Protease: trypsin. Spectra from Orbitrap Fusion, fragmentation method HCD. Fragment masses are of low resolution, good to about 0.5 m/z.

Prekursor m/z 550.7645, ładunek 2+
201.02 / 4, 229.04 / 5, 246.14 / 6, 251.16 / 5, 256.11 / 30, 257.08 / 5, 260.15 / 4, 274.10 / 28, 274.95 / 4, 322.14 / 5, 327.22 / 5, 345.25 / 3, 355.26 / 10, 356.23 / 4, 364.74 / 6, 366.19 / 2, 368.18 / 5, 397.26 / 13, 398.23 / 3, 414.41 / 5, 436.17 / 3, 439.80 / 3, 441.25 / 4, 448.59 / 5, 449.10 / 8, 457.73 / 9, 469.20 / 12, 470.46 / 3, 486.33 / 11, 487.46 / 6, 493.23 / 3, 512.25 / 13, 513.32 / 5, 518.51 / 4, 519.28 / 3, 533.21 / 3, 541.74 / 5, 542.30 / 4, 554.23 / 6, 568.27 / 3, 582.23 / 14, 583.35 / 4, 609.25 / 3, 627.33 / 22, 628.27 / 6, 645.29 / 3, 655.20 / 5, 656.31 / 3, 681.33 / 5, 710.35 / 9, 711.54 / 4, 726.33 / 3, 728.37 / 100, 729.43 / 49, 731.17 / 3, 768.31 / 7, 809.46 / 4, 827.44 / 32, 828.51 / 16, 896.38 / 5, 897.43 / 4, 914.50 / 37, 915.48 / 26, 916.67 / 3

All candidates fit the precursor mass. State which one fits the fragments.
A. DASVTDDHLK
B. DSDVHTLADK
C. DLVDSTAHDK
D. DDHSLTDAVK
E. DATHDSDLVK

A, peptide DASVTDDHLK.

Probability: 99%
Matched peaks:
| m/z | ion |
|---|---|
| 260.15 | y2 |
| 397.26 | y3 |
| 512.25 | y4 |
| 627.33 | y5 |
| 728.37 | y6 |
| 827.44 | y7 |
| 914.50 | y8 |
| 457.73 | y8^2+ |
| 274.10 | b3 |
| 609.25 | y5-H2O |
| 710.35 | y6-H2O |
| 809.46 | y7-H2O |
| 896.38 | y8-H2O |
| 256.11 | b3-H2O |
| 355.26 | b4-H2O |
| 246.14 | a3 |
| 345.25 | a4 |
| 398.23 | y3 13C |
| 513.32 | y4 13C |
| 628.27 | y5 13C |
| 711.54 | y6-H2O 13C |
| 729.43 | y6 13C |
| 828.51 | y7 13C |
| 915.48 | y8 13C |